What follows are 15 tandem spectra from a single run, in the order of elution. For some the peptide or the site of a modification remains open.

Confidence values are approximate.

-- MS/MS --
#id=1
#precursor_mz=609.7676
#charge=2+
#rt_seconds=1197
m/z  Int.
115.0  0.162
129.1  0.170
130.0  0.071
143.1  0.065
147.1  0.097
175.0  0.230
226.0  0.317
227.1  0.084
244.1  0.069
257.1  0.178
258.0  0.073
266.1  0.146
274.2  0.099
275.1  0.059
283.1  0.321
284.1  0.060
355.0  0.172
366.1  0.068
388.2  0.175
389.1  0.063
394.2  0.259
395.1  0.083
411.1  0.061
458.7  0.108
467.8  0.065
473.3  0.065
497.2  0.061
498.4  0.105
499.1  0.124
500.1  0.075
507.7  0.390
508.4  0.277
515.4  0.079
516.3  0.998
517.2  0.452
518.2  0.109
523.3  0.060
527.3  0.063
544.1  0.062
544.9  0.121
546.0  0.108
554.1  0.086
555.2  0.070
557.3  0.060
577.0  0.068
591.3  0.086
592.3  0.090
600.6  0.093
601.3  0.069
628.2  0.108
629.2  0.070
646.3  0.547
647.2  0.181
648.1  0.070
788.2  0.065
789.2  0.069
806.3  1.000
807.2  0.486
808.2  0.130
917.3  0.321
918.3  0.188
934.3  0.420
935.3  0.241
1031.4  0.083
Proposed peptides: {"EGPQC(cam)EENVR selected as M+1": "99%"}
Calculated monoisotopic mass: 1216.5143 Da
Share of listed intensity explained: 59%
Bond coverage: 9 of 9
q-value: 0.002
Protein match: Tr-type G domain-containing protein (A0A913XE96)
Protein's organism: Exaiptasia diaphana
Annotated peaks:
806.3,y6
516.3,y8(2+)
646.3,y5
807.2,y6+i
517.2,y4
934.3,y7
394.2,b4-18
935.3,y7+i
175.0,y1
647.2,y5+i
257.1,y2-17
388.2,y3
266.1,b3-18
499.1,y4-18
544.9,y9(2+)
518.2,y4+i
458.7,y7-18(2+)
628.2,y5-18
274.2,y2
554.1,b5-18
1031.4,y8
789.2,y6-17
788.2,y6-18
467.8,y7(2+)
389.1,y3+i
544.1,a5

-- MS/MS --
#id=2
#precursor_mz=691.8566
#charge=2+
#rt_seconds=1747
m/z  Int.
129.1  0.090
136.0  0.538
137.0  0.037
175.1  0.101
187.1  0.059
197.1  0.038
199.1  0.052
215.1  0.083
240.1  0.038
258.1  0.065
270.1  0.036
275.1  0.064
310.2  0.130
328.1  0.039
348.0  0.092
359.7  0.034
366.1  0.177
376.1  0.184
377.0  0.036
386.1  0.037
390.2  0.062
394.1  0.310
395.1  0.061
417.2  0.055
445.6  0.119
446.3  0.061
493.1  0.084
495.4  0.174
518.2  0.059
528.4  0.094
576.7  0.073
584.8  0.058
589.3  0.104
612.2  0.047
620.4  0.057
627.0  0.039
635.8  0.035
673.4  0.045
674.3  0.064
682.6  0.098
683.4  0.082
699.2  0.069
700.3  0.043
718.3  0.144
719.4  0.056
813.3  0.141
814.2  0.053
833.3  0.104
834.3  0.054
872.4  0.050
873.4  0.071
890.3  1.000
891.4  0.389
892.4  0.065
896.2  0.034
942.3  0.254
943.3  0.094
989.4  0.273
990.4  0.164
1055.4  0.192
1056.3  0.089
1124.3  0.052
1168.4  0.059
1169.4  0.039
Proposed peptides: {"LTIIENSGEGH(cam)R": "50%", "LTIIENSGE(cam)GHR": "20%", "other": "30%"}
Same sequence; the site is what is uncertain.
Annotated peaks under the best match:
942.3,y8
1055.4,y9
813.3,y7
310.2,b3-18
175.1,y1
682.6,precursor-18(2+)
528.4,y9(2+)
943.3,y8+i
1056.3,y9+i
215.1,b2
699.2,y6
1168.4,y10
187.1,a2
584.8,y10(2+)
814.2,y7+i
612.2,y5
1169.4,y10+i
328.1,b3
197.1,b2-18

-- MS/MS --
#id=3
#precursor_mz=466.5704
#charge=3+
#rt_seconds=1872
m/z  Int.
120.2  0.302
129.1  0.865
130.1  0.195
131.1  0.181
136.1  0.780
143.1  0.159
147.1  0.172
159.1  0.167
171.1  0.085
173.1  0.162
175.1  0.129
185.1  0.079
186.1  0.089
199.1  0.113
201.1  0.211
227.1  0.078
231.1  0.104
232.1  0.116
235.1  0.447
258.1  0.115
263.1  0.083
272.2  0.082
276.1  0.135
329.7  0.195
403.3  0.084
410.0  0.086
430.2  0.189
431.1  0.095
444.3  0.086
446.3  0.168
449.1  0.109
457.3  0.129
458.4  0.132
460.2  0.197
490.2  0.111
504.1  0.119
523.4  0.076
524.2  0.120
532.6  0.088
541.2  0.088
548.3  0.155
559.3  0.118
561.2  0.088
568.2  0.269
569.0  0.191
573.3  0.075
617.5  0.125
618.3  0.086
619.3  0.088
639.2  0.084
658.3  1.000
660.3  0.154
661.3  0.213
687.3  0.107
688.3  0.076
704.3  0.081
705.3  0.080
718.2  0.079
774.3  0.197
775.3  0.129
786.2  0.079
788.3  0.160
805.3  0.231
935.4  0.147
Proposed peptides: {"YVAEFTKE(cam)PEK": "40%", "YVAEFTKEPE(cam)K": "20%", "other": "40%"}
Same sequence; the site is what is uncertain.
Annotated peaks under the best match:
129.1,y1-18
136.1,Imm-Y
235.1,a2
120.2,Imm-F
568.2,y9(2+)
147.1,y1
788.3,y6
935.4,y7
276.1,y2
559.3,y4
687.3,y5
532.6,y8(2+)
541.2,y4-18
263.1,b2

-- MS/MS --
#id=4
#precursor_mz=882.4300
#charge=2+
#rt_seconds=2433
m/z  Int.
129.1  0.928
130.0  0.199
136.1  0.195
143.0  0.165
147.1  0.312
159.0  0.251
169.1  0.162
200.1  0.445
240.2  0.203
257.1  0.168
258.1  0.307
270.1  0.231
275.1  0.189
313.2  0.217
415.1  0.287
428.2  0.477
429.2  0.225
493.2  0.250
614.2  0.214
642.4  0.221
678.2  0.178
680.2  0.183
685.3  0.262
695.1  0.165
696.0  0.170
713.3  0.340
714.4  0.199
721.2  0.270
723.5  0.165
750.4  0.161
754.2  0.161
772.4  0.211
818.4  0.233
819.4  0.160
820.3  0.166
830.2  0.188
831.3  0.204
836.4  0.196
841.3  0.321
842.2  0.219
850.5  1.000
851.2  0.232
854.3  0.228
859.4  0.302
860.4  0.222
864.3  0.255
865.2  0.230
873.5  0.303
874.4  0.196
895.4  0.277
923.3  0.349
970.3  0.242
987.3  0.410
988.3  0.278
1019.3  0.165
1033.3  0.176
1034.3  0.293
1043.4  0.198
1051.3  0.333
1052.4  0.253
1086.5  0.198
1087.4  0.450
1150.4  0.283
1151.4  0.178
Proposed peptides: {"AKLDE(cam)VQSDLDM(ox)AQK": "70%", "other": "30%"}
Annotated peaks:
428.2,b4
200.1,b2
923.3,y8
713.3,b6
1051.3,y9
841.3,b7
147.1,y1
258.1,y2-17
873.5,precursor-18(2+)
1034.3,y9-17
1150.4,y10
721.2,y6
685.3,a6
1052.4,y9+i
493.2,y4
842.2,b7+i
313.2,b3
614.2,b5
714.4,b6+i
1043.4,b9
836.4,y7
275.1,y2
1151.4,y10+i
257.1,y2-18

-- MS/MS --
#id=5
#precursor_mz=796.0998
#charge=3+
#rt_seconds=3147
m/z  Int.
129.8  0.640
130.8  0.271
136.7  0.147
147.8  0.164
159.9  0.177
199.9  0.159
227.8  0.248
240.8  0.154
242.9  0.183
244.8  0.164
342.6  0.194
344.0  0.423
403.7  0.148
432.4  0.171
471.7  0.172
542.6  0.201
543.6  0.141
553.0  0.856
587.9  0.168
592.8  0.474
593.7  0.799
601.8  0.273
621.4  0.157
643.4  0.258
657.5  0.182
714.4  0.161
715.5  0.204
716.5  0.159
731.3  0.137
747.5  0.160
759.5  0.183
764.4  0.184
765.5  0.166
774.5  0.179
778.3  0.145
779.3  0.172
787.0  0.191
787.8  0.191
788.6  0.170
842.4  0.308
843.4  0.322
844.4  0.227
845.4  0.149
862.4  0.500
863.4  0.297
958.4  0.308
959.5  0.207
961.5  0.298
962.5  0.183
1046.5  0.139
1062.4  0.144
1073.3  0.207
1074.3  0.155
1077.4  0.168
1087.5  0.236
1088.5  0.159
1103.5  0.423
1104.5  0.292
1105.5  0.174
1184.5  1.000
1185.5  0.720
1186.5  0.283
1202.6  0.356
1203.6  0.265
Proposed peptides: {"LKPH(cam)LLTQDVPEDWDAKPVK": "60%", "other": "40%"}
Annotated peaks:
1184.5,y10
1185.5,y10+i
592.8,y10(2+)
1103.5,b9
1202.6,b10
843.4,y7
958.4,y8
842.4,b7-18
1104.5,b9+i
601.8,b10(2+)
1203.6,b10+i
1087.5,y9
959.5,y8+i
1073.3,y18(2+)
759.5,b6
1088.5,y9+i

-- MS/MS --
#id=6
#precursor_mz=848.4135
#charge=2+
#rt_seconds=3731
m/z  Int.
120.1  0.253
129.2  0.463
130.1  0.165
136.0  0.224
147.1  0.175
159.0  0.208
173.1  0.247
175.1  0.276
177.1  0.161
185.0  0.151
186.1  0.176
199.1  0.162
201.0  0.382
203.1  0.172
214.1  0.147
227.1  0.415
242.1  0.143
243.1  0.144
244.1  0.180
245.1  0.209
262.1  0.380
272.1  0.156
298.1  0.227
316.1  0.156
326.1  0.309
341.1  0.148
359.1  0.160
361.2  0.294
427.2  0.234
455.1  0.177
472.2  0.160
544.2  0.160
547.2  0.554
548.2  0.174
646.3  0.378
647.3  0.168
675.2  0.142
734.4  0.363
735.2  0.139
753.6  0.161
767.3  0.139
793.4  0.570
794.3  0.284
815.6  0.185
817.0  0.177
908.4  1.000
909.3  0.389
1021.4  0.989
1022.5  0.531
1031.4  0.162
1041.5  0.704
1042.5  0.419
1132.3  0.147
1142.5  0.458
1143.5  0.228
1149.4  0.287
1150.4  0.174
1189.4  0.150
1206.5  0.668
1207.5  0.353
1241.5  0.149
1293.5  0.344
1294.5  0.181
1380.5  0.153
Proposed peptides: {"LSDSSGQLDFVE(cam)VSR": "75%", "other": "25%"}
Annotated peaks:
908.4,y7
1021.4,y8
1206.5,y10
793.4,y6
547.2,y4 or b6
1022.5,y8+i
909.3,y7+i
201.0,b2
262.1,y2
646.3,y5
1207.5,y10+i
1293.5,y11
361.2,y3
1149.4,b11 or y9
794.3,y6+i
175.1,y1
120.1,Imm-F
173.1,a2
298.1,b3-18
245.1,y2-17
1294.5,y11+i
244.1,y2-18
455.1,y7(2+)
647.3,y5+i
472.2,b5-18
316.1,b3
1380.5,y12
675.2,b7

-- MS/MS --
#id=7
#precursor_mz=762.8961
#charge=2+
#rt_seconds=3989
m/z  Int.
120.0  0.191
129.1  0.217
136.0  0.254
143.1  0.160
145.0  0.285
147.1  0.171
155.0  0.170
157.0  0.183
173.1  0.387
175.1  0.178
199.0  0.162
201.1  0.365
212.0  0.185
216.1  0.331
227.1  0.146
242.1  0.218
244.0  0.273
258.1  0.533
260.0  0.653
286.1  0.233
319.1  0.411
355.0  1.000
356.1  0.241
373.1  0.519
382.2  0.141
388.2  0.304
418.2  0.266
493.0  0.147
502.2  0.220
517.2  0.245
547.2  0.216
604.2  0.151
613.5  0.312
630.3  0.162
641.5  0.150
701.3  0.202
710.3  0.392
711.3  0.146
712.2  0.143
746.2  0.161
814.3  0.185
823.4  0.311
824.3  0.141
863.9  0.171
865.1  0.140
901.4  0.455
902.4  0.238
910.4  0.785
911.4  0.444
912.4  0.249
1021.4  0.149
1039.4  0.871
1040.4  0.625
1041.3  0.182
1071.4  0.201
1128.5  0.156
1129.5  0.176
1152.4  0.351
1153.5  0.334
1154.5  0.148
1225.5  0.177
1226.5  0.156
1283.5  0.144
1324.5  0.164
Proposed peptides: {"ISD(cam)LESLYEVTAK": "60%", "(cam)-ISDLESLYEVTAK": "15%", "other": "25%"}
Same sequence; the site is what is uncertain.
Annotated peaks under the best match:
355.0,b3-18
1039.4,y9
910.4,y8
1040.4,y9+i
373.1,b3
911.4,y8+i
319.1,y3
710.3,y6
173.1,a2
201.1,b2
1152.4,y10
823.4,y7
418.2,y4
136.0,Imm-Y
356.1,b3-18+i
129.1,y1-18
547.2,y5
147.1,y1
1324.5,y11
1021.4,y9-18
711.3,y6+i
824.3,y7+i

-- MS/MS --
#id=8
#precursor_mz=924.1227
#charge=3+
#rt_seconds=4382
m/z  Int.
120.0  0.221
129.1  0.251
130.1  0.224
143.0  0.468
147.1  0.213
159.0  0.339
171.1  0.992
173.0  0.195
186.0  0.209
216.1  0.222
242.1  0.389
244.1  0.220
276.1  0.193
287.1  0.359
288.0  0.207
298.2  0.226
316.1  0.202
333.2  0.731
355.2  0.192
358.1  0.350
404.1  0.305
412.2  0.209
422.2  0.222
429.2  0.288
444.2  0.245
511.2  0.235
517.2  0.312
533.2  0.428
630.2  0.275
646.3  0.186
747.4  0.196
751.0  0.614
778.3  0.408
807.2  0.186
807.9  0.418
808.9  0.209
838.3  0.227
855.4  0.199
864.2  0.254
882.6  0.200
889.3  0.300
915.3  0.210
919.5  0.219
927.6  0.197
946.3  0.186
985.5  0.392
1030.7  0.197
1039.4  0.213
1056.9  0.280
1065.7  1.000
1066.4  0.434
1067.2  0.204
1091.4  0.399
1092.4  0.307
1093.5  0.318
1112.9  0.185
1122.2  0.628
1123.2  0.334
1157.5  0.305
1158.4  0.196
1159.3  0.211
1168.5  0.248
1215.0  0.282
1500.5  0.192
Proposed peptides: {"VAATNALC(cam)DQLIGTGH(cam)SDAATIAEWK": "65%", "other": "35%"}
Annotated peaks:
1065.7,y19(2+)
171.1,b2
333.2,y2
1122.2,y20(2+)
751.0,y14(2+)
143.0,a2
533.2,y4
807.9,y15(2+)
1091.4,y10
985.5,y18(2+)
242.1,b3
159.0,Imm-W
1092.4,y10+i
1157.5,b11 or y21(2+)
889.3,y8
429.2,a5
1215.0,y22(2+)
864.2,y16(2+)
129.1,y1-18
444.2,y3-18
511.2,b6-17
147.1,y1
316.1,y2-17
855.4,y16-17(2+) or y16-18(2+)
747.4,y6
646.3,y5
1112.9,y20-18(2+)

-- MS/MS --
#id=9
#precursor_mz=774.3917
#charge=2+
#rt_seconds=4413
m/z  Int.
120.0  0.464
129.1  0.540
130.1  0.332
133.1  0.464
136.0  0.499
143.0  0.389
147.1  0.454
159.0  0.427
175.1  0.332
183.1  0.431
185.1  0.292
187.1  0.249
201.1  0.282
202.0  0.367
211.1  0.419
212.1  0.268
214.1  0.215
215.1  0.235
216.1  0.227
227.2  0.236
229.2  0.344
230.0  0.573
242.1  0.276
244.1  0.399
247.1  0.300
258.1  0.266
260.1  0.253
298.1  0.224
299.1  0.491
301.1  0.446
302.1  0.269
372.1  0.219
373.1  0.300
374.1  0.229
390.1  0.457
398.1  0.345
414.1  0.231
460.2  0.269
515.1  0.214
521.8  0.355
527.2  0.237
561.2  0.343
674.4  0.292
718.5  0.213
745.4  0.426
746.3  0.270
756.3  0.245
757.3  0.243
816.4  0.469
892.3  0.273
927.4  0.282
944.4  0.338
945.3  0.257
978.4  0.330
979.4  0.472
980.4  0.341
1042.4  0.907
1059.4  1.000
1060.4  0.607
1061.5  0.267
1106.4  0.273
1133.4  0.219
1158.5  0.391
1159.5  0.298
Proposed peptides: {"(cam)-DGC(cam)VDQAALTSLIK": "40%", "D(cam)GC(cam)VDQAALTSLIK": "35%", "other": "25%"}
Same sequence; the site is what is uncertain.
Annotated peaks under the best match:
1059.4,y10
1060.4,y10+i
230.0,b2
129.1,y1-18
816.4,y8
390.1,b3
147.1,y1
745.4,y7
1158.5,y11
202.0,a2
561.2,y5
944.4,y9
373.1,y3
1159.5,y11+i
674.4,y6
927.4,y9-17
242.1,y2-18
460.2,y4
945.3,y9+i
260.1,y2
372.1,b3-18

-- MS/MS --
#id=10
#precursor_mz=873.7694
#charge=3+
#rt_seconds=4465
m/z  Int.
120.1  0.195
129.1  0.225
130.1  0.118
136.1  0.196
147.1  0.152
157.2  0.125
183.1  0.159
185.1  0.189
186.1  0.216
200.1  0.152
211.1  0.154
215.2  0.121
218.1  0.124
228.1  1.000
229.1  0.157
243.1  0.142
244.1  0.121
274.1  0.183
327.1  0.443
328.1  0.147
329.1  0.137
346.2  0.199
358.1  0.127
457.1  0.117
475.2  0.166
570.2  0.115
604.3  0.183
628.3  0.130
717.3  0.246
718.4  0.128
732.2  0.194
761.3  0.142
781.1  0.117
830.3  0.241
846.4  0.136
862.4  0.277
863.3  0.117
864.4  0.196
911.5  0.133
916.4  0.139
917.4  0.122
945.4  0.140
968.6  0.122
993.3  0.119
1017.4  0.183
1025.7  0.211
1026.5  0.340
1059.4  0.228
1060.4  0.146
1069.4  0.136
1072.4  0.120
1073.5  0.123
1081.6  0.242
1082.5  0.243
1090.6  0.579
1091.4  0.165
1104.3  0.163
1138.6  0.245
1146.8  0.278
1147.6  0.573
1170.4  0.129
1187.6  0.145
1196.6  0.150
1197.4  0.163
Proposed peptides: {"INVLENNVGELNTQNDILEEQAK with a sodium ion in place of a proton (+21.982 Da) (unlocalised)": "90%"}
Protein match: Uncharacterized protein (A0A913WWE5)
Protein's organism: Exaiptasia diaphana
Annotated peaks:
228.1,b2
1090.6,y19(2+)
327.1,b3
1026.5,y18(2+)
862.4,y15(2+)
717.3,y6
830.3,y7
1059.4,y9
129.1,y1-18
346.2,y3
604.3,y5
475.2,y4
1104.3,b10
211.1,b2-17
200.1,a2 or y2-18
147.1,y1
1196.6,y21(2+)
1060.4,y9+i
1187.6,y10
945.4,y8
718.4,y6+i
218.1,y2
457.1,y4-18
781.1,b14(2+)

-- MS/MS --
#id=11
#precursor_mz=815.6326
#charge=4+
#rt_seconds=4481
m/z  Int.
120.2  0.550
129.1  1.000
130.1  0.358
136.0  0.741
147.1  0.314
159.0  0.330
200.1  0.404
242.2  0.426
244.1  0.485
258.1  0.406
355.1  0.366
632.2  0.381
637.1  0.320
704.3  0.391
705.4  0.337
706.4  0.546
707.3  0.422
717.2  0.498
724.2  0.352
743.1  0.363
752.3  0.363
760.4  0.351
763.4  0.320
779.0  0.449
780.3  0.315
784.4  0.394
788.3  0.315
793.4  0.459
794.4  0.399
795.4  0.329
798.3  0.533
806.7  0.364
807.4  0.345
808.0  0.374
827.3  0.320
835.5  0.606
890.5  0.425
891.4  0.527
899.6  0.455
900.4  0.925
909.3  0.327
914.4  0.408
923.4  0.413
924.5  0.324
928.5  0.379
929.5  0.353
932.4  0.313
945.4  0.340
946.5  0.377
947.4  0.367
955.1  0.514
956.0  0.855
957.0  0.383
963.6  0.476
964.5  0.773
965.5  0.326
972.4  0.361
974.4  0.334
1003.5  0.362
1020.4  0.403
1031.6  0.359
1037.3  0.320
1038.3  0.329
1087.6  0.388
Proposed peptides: {"LKNLEADYD(cam)TLQENFEELEDGKADM(ox)QK": "20%", "LKNLEADYDTLQE(cam)NFEELEDGKADM(ox)QK": "5%", "other": "75%"}
Same sequence; the site is what is uncertain.
Annotated peaks under the best match:
136.0,Imm-Y
835.5,y14(2+)
120.2,Imm-F
793.4,y7
242.2,b2
1020.4,y17(2+)
784.4,b7
1037.3,y9
147.1,y1

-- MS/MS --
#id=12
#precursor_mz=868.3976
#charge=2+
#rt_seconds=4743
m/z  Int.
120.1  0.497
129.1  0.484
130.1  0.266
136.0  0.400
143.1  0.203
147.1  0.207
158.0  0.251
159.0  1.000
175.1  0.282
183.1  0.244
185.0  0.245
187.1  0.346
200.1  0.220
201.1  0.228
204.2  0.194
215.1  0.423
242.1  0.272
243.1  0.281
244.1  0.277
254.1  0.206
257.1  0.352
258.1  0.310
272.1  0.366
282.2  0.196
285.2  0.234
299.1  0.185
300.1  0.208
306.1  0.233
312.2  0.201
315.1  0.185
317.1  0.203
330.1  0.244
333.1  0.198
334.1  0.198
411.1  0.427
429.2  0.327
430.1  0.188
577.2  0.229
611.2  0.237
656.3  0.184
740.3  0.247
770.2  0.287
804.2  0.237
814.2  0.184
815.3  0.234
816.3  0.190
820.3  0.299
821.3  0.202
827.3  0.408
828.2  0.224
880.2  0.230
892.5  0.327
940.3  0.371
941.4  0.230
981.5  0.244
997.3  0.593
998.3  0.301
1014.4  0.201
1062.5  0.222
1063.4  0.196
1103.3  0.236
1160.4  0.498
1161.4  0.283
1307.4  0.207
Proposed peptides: {"EIWFYGLSYEDE(cam)K": "70%", "other": "30%"}
Annotated peaks:
159.0,Imm-W
997.3,y8
1160.4,y9
120.1,Imm-F
411.1,b3-18
215.1,a2
827.3,y6
136.0,Imm-Y
940.3,y7
429.2,b3
998.3,y8+i
1161.4,y9+i
243.1,b2
740.3,y5
941.4,y7+i
577.2,y4
828.2,y6+i
1307.4,y10
147.1,y1
333.1,y2
315.1,y2-18

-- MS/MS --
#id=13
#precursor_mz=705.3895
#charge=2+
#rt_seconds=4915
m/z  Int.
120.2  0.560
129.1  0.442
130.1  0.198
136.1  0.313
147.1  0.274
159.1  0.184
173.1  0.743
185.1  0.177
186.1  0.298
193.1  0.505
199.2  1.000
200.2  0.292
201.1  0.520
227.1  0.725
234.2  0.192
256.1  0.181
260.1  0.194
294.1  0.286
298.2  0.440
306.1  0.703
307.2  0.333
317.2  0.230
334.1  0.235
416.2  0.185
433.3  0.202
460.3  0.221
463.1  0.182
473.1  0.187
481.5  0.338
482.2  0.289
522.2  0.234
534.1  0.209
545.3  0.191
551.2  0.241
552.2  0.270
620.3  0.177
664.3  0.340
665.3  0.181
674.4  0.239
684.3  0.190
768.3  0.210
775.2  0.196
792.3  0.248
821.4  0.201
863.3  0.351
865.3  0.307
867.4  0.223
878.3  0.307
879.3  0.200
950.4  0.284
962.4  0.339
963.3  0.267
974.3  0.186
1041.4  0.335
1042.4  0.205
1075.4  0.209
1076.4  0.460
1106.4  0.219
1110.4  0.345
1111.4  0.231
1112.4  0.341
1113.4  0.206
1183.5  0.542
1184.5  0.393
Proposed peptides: {"LLAAYFE(cam)EVGKL": "45%", "other": "55%"}
Annotated peaks:
199.2,a2
227.1,b2
120.2,Imm-F
1183.5,y10
298.2,b3
1184.5,y10+i
1112.4,y9
1041.4,y8
136.1,Imm-Y
878.3,y7
865.3,b7
317.2,y3
1075.4,b9-18
1113.4,y9+i
1042.4,y8+i
879.3,y7+i
260.1,y2
545.3,y5
416.2,y4

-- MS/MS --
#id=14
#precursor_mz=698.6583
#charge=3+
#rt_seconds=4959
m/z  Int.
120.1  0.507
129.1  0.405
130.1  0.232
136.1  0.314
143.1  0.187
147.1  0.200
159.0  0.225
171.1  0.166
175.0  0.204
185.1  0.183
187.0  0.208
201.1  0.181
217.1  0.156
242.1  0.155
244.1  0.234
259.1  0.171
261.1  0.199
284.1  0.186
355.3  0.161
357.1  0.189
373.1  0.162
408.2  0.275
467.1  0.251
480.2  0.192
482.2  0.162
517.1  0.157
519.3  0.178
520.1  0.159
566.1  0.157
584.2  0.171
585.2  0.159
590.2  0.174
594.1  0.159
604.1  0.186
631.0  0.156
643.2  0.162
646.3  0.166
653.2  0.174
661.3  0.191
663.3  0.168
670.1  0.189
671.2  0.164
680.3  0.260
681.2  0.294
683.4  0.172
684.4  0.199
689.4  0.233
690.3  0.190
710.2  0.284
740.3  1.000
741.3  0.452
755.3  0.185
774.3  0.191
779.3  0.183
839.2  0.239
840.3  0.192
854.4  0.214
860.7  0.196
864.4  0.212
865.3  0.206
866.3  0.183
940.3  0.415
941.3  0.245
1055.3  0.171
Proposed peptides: {"(cam)-VYM(ox)NEETDVSIPYFWK": "65%", "other": "35%"}
Annotated peaks:
740.3,y5
120.1,Imm-F
741.3,y5+i
940.3,b7
129.1,a1 or y1-18
136.1,Imm-Y
710.2,b5
467.1,b3
941.3,b7+i
839.2,b6
159.0,Imm-W
147.1,y1
480.2,y3
519.3,b8-18(2+)
1055.3,b8
643.2,y4

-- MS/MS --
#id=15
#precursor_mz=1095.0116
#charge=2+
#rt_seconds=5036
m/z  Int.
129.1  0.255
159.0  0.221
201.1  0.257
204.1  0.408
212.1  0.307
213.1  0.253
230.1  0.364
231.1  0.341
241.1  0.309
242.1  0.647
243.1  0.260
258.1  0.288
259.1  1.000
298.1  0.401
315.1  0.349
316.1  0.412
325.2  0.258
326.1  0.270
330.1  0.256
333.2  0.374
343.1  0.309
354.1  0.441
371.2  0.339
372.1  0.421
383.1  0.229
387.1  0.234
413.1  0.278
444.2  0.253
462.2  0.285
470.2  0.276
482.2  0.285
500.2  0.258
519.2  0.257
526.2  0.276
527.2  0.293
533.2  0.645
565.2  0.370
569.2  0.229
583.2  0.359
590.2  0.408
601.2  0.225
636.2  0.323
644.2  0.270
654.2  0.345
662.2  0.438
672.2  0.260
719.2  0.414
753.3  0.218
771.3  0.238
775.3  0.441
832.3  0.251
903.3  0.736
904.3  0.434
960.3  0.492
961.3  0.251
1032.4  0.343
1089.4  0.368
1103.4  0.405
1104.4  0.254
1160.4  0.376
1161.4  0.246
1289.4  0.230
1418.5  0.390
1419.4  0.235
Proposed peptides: {"EELQTAVEEAEGALE(cam)AEEGK": "30%", "EELQTAVEEAE(cam)GALEAEEGK": "20%", "EELQTAVEE(cam)AEGALEAEEGK": "15%", "EELQTAVEEAEGALEAE(cam)EGK": "5%", "other": "30%"}
Same sequence; the site is what is uncertain.
Annotated peaks under the best match:
259.1,b2
903.3,y8
533.2,y5
960.3,y9
354.1,b3-18
904.3,y8+i
372.1,b3
719.2,y6
204.1,y2
1418.5,y13
1160.4,y11
333.2,y3
1089.4,y10
583.2,b5-18
654.2,b6-18
482.2,b4-18
462.2,y4
644.2,a6
672.2,b6
500.2,b4
129.1,y1-18
444.2,y4-18
961.3,y9+i
832.3,y7
1161.4,y11+i
771.3,b7
1419.4,y13+i
1289.4,y12
601.2,b5
753.3,b7-18

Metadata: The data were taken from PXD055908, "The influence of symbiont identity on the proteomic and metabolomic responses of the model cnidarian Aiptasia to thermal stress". The sample material stems from Exaiptasia diaphana. Experimental condition: material: host tissue fraction (symbionts removed). Proteolysis: trypsin. MS/MS on Orbitrap Fusion Lumos, fragmentation by HCD. Low-resolution MS/MS; allow 0.5 m/z on fragment masses.